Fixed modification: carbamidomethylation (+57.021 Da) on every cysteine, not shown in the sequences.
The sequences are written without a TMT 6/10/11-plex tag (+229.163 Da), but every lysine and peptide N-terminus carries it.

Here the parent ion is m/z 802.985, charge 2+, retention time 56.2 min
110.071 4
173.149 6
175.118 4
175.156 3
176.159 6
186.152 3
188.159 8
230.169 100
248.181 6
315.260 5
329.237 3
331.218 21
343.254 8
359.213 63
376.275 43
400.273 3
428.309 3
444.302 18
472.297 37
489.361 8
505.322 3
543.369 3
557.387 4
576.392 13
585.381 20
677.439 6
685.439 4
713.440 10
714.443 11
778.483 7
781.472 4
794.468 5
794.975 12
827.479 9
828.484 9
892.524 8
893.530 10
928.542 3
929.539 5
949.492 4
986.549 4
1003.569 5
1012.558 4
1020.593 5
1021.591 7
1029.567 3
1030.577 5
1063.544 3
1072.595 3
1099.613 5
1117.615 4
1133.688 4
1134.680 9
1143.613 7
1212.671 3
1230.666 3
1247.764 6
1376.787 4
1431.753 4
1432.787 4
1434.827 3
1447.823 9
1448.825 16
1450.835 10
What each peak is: 230.169 [cleaved tag] | 331.218 [a1] | 359.213 [b1] | 376.275 [y1] | 444.302 [a2] | 472.297 [b2] | 489.361 [y2] | 557.387 [a3] | 576.392 [y3] | 585.381 [b3] | 677.439 [y4] | 713.440 [b4] | 778.483 [y5] | 794.468 [prec-NH3^2] | 827.479 [b5] | 828.484 [b5 isotope] | 892.524 [y6] | 928.542 [b6] | 1003.569 [y7-NH3] | 1012.558 [b7-NH3] | 1020.593 [y7] | 1029.567 [b7] | 1133.688 [y8] | 1212.671 [b9-NH3]
Proposed peptide: EILQNTTSLK
Est. probability: 0.99
PTMs: only the fixed ones; Chemical formula: C65[13C]8H127N15[15N]2O22; Calculated mass: 1603.9551 Da; Share of listed intensity explained: 64%; Bond coverage: 9 of 9; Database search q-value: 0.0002; Measured neutral mass: 1603.955 Da

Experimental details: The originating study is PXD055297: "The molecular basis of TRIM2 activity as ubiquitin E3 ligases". Species in the dataset: Homo sapiens and Mus musculus. Conditions of this sample: method: TMT isobaric labelling, high pH reversed-phase fractionation, nanoLC-MS/MS DDA; fraction: fraction 3. Digestion: trypsin. MS2 fragmentation method: HCD.